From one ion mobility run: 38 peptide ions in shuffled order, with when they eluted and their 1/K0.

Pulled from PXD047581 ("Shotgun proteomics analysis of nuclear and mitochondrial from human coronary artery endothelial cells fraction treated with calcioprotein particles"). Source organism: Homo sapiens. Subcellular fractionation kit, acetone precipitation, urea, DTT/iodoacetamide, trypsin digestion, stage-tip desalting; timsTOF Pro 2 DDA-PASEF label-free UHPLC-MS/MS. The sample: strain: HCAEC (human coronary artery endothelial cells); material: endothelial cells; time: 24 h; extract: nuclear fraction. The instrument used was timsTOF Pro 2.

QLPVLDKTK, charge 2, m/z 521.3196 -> 1/K0 0.861, RT 14.0 min
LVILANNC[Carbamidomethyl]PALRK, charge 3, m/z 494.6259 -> 1/K0 0.778, RT 23.1 min
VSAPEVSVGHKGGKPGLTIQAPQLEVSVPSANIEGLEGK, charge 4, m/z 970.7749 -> 1/K0 1.017, RT 40.5 min
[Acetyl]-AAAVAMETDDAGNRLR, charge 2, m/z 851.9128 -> 1/K0 1.115, RT 28.4 min
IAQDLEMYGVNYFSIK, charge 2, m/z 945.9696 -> 1/K0 1.146, RT 45.1 min
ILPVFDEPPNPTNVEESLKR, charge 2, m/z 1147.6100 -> 1/K0 1.287, RT 41.2 min
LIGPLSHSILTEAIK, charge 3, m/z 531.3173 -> 1/K0 0.795, RT 38.9 min
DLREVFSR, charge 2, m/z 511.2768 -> 1/K0 0.832, RT 21.6 min
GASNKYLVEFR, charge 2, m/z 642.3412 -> 1/K0 0.965, RT 19.5 min
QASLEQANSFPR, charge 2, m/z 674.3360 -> 1/K0 0.937, RT 18.0 min
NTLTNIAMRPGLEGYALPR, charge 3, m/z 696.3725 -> 1/K0 0.957, RT 37.3 min
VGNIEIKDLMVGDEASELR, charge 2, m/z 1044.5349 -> 1/K0 1.199, RT 38.8 min
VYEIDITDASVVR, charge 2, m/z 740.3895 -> 1/K0 1.011, RT 35.5 min
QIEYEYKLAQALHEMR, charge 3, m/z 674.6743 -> 1/K0 0.943, RT 33.5 min
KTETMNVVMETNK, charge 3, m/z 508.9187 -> 1/K0 0.790, RT 13.6 min
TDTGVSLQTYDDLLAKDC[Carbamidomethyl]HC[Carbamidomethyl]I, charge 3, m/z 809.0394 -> 1/K0 0.998, RT 39.7 min
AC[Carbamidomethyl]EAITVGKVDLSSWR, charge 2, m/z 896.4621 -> 1/K0 1.151, RT 33.4 min
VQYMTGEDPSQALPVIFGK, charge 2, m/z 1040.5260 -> 1/K0 1.193, RT 45.7 min
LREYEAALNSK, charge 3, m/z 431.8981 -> 1/K0 0.715, RT 11.9 min
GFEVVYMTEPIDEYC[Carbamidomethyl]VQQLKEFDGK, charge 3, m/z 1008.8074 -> 1/K0 1.023, RT 47.0 min
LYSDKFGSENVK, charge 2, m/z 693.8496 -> 1/K0 0.958, RT 13.4 min
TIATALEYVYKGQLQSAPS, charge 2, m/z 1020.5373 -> 1/K0 1.171, RT 42.5 min
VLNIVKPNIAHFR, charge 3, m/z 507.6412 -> 1/K0 0.817, RT 25.7 min
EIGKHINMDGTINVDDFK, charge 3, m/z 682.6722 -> 1/K0 0.858, RT 28.3 min
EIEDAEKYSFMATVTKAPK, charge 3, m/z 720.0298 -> 1/K0 0.966, RT 28.4 min
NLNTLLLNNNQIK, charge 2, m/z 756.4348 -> 1/K0 1.027, RT 32.9 min
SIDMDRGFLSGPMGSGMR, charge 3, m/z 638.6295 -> 1/K0 0.823, RT 34.8 min
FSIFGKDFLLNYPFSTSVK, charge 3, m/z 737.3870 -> 1/K0 0.901, RT 51.0 min
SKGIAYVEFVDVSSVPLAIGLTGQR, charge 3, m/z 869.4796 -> 1/K0 0.983, RT 50.3 min
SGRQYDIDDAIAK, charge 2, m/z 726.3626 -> 1/K0 0.983, RT 16.5 min
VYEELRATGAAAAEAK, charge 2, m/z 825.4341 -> 1/K0 1.050, RT 16.2 min
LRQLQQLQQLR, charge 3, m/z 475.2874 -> 1/K0 0.767, RT 19.9 min
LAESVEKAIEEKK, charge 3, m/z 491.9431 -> 1/K0 0.771, RT 15.0 min
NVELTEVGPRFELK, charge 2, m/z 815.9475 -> 1/K0 1.075, RT 33.2 min
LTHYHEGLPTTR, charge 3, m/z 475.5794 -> 1/K0 0.771, RT 9.9 min
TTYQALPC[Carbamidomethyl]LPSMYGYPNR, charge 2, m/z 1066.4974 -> 1/K0 1.194, RT 41.4 min
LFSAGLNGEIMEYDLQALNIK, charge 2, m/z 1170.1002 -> 1/K0 1.250, RT 51.2 min
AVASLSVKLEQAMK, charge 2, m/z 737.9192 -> 1/K0 1.113, RT 27.0 min